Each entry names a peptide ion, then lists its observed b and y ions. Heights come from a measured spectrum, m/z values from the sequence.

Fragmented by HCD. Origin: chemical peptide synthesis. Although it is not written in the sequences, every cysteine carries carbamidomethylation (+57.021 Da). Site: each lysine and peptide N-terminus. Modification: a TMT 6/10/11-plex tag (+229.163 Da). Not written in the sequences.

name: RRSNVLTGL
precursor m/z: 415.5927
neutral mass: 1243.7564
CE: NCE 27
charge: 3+
MZ	int	ion
132.102	28	y1
189.123	29	y2
290.171	4	y3
372.227	15	b4(2+)
421.762	12	b5(2+)
478.304	28	b6(2+)
528.827	31	b7(2+)
557.338	100	b8(2+)
END

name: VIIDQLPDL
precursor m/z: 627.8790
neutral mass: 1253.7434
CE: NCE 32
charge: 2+
MZ	int	ion
247.129	9	y2
329.239	7	b1
344.182	100	y3
442.323	15	b2
457.266	3	y4
555.407	14	b3
670.434	26	b4
798.492	74	b5
911.576	51	b6
1123.656	1	b8
END

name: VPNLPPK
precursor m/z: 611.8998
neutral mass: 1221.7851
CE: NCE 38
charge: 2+
MZ	int	ion
329.239	91	b1
376.276	41	y1
426.291	1	b2
447.784	2	y6(2+)
473.328	23	y2
540.334	12	b3
570.381	100	y3
653.418	15	b4
683.465	10	y4
797.508	3	y5
847.524	2	b6
894.561	40	y6
END

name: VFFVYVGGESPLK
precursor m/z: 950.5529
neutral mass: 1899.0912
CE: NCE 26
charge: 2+
MZ	int	ion
329.239	59	b1
376.276	37	y1
476.307	39	b2
489.360	2	y2
586.413	47	y3
623.375	46	b3
673.445	44	y4
722.444	79	b4
802.487	7	y5
859.509	25	y6
885.507	57	b5
916.530	100	y7
984.576	73	b6
1015.599	43	y8
1041.597	17	b7
1098.619	6	b8
1178.662	62	y9
1227.661	25	b9
1277.730	23	y10
1314.693	19	b10
1424.799	16	y11
1524.830	8	b12
1571.867	23	y12
END

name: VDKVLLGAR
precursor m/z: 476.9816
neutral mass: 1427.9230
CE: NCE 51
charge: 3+
MZ	int	ion
175.119	100	y1
246.156	10	y2
303.178	15	y3
329.239	20	b1
401.265	34	b3(2+)
416.262	14	y4
444.266	63	b2
450.800	23	b4(2+)
493.340	9	y7(2+)
507.342	5	b5(2+)
529.346	15	y5
628.414	6	y6
END

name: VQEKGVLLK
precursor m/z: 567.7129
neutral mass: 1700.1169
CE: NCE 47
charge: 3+
MZ	int	ion
329.239	42	b1
376.276	100	y1
457.297	26	b2
472.302	9	b4(2+)
489.360	42	y2
500.813	29	b5(2+)
550.347	23	b6(2+)
558.399	7	y6(2+)
586.340	16	b3
602.444	30	y3
606.889	15	b7(2+)
663.431	5	b8(2+)
686.950	10	y8(2+)
758.534	21	y5
END

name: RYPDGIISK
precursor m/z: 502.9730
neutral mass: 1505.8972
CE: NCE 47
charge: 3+
MZ	int	ion
193.639	30	b1(2+)
275.171	3	b2(2+)
323.697	9	b3(2+)
376.276	42	y1
381.211	81	b4(2+)
386.271	22	b1
409.722	40	b5(2+)
463.308	100	y2
466.264	6	b6(2+)
549.335	4	b2
576.392	33	y3
646.387	4	b3
746.497	8	y5
761.414	22	b4
818.436	21	b5
861.524	3	y6
931.520	7	b6
958.577	2	y7
END